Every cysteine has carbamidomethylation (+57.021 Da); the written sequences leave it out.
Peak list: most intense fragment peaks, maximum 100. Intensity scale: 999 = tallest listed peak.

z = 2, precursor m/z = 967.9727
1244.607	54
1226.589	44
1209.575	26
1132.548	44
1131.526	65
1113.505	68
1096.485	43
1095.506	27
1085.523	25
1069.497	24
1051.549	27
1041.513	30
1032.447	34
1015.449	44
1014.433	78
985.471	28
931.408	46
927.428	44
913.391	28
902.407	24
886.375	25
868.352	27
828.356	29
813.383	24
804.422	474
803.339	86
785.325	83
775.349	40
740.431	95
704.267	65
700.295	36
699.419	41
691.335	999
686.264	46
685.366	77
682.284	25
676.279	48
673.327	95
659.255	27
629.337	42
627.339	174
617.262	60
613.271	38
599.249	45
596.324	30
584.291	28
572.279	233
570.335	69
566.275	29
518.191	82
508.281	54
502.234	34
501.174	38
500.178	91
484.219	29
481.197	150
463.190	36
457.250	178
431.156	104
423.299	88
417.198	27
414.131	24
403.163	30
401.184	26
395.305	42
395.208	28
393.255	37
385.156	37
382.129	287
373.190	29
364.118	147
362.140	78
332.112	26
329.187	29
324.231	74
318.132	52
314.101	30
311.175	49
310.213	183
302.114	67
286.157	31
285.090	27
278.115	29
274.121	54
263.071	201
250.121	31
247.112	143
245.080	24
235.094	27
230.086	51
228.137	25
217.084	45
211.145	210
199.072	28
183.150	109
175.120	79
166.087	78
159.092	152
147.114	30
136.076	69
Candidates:
  WDESWVQTVLPLVM[Oxidation]DT (99%)
Chemical formula: C88H131N19O28S
Calculated mass: 1933.9132 Da
Matched intensity: 74%
Source protein: Chitobiosyldiphosphodolichol beta-mannosyltransferase (ALG1, Q9BT22)
Organism: Homo sapiens
Residues whose order the peaks leave open: W1-D2, P11-L12, D15-T16
Peak annotations:
- imm(W), 159.092
- internal-LP-CO, 183.150
- internal-LP, 211.145
- y2-H2O, 217.084
- internal-VQ, 228.137
- y2, 235.094
- internal-DE, 245.080
- internal-VM[Oxidation], 247.112
- internal-M[Oxidation]D, 263.071
- a2, 274.121
- internal-WV, 286.157
- b2, 302.114
- internal-VLP, 310.213
- internal-DES-H2O, 314.101
- y3-CH4SO, 318.132
- internal-LPL, 324.231
- internal-DES, 332.112
- internal-VM[Oxidation]D, 362.140
- y3-H2O, 364.118
- internal-SWV, 373.190
- y3, 382.129
- a3, 403.163
- y4-CH4SO, 417.198
- internal-VLPL, 423.299
- b3, 431.156
- internal-PLVM[Oxidation], 457.250
- y4-H2O, 463.190
- y4, 481.197
- b4-H2O, 500.178
- internal-ESWV, 502.234
- b4, 518.191
- internal-PLVM[Oxidation]D, 572.279
- y6-CH4SO, 627.339
- y6-H2O, 673.327
- a5, 676.279
- b5-H2O, 686.264
- y6, 691.335
- b5, 704.267
- a6, 775.349
- b6-H2O, 785.325
- b6, 803.339
- y7, 804.422
- b7-H2O, 913.391
- b7, 931.408
- b8-H2O, 1014.433
- b8, 1032.447
- b9-H2O, 1113.505
- b9, 1131.526
- b10-H2O, 1226.589
- b10, 1244.607

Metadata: The sample under study is from Homo sapiens. Sample details: strain: HEK293T; material: cells; genotype: overexpression of Flag-tagged human RIPK1; treatment: anti-Flag pull-down of Flag-RIPK1; extract: anti-Flag immunoprecipitate, in-gel tryptic digest. The protease here was trypsin. Data were collected with HCD fragmentation on Orbitrap Fusion.